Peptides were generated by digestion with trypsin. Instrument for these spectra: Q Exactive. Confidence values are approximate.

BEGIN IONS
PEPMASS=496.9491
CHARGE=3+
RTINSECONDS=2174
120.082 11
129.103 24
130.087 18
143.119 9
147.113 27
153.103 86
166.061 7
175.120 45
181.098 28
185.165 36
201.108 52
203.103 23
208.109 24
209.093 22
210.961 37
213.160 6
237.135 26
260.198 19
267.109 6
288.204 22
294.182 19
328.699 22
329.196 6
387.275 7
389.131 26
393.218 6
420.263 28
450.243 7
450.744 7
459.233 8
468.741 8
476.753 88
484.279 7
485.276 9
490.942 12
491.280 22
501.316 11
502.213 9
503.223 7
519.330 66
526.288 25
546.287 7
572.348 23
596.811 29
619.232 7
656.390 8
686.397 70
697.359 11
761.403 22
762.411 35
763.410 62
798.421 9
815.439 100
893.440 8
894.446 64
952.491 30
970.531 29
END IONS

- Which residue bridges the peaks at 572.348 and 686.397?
  The residue matching the gap of 114.049 is asparagine (N), residue mass 114.043.

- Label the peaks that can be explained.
  175.120 = y1 +R | 288.204 = y2 +L | 387.275 = y3 +V | 501.316 = y4 +N | 572.348 = y5 +A | 686.397 = y6 +N | 815.439 = y7 +E | 952.491 = y8 +H | 476.753 = y8²⁺ | 526.288 = y9²⁺ +V | 208.109 = b2-H2O | 209.093 = b2-NH3 | 420.263 = b4-H2O | 519.330 = b5-H2O | 656.390 = b6-H2O | 328.699 = b6-H2O²⁺ | 393.218 = b7-H2O²⁺ | 450.243 = b8-H2O²⁺ | 490.942 = precursor-H2O³⁺ | 185.165 = internal-LV-CO | 213.160 = internal-LV | 237.135 = internal-VH | 267.109 = internal-HE | 450.744 = b8-H2O²⁺+i

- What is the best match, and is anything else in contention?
  #1 QPLVVHENANVLR	confident, 99%

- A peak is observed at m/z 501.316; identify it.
  m/z 501.316, ion y4, the last 4 residues (NVLR), charge 1+.

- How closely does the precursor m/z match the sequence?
  With a calculated m/z of 496.9476, the error comes to +3.1 ppm.

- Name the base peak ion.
  At m/z 815.439 the ion is y7, which denotes the last 7 residues (ENANVLR), charge 1+.